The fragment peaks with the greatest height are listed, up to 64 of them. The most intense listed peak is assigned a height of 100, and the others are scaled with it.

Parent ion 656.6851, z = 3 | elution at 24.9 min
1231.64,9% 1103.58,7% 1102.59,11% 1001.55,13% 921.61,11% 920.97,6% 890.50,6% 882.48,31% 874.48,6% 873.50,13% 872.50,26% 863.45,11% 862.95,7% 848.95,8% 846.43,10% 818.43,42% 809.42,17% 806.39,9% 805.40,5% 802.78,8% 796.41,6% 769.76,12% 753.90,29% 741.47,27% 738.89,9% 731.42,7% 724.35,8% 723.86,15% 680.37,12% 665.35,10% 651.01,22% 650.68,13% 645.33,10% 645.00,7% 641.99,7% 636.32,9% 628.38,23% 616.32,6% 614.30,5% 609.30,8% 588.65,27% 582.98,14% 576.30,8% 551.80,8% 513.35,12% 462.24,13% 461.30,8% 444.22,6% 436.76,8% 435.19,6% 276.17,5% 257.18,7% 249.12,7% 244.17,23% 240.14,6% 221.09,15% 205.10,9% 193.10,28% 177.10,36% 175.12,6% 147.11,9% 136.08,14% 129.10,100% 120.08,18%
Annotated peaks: 147.11 y1; 244.17 y2; 513.35 y4; 257.18 y4^2; 628.38 y5; 741.47 y6; 872.50 y7; 436.76 y7^2; 1001.55 y8; 1102.59 y9; 551.80 y9^2; 1231.64 y10; 616.32 y10^2; 680.37 y11^2; 753.90 y12^2; 818.43 y13^2; 882.48 y14^2; 588.65 y14^3; 205.10 b2; 462.24 b4; 609.30 b5; 806.39 b13^2; 862.95 b14^2; 129.10 y1-H2O; 809.42 y13-H2O^2; 444.22 b4-H2O; 177.10 a2; 650.68 precursor-H2O^3; 651.01 precursor-NH3^3; 276.17 int(FK); 120.08 Imm-F; 863.45 b14^2 iso1
Call: GFKEFKETEMIDRLPK [0.99]
Elemental formula: C89H142N22O26S
Precursor error: +7.5 ppm
Explained intensity: 67%
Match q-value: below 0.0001
Stretches of unproven order: G1-F2

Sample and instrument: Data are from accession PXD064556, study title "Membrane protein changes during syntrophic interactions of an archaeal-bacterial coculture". Species listed for the study: Nitratidesulfovibrio vulgaris str. Hildenborough and Methanococcus maripaludis S2. Conditions of this sample: treatment: monoculture; material: whole cells; medium: CCMA medium, anaerobic, 37 °C; time: stationary phase. The enzyme used for digestion was trypsin. Instrument = Orbitrap Exploris 480; fragmentation = HCD.